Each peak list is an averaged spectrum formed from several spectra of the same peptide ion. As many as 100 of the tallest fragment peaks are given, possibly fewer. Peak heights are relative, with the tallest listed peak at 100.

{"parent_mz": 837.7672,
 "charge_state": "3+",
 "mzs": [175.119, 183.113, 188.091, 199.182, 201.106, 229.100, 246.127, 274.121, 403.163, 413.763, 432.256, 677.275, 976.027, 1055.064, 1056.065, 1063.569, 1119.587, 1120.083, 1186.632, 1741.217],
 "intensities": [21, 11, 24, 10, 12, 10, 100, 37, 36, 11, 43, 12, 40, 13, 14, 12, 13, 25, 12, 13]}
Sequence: C(cam)LEASPQVLIVDEPTRGVDVSAR [probable]
Modified residues: carbamidomethylation on C1 | Molecular formula: C106H179N31O37S | Share of listed intensity explained: 70% | Bond coverage: 5 of 22 | Protein match: Autoinducer 2 import ATP-binding protein LsrA (lsrA, P77257)
Fragment matches: 175.119 -> y1 +R; 432.256 -> y4 +VSA; 976.027 -> y18^2; 1055.064 -> y20^2 +AS; 1119.587 -> y21^2 +E; 274.121 -> b2 +C(cam)L; 403.163 -> b3 +E; 246.127 -> a2; 1120.083 -> y21^2+i

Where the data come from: Taxonomy: Escherichia coli. Ions fragmented via HCD.